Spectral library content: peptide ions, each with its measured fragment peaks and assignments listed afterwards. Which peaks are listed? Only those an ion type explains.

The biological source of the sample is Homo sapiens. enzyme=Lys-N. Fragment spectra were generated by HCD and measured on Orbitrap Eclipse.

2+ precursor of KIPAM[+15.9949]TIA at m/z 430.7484
203.139[36] = y2
242.186[45] = b2
279.159[90] = b5^2
320.679[27] = b6-18^2
410.275[53] = b4
630.364[45] = a6
640.347[83] = b6-18
658.357[100] = b6
Chance of being right: 98%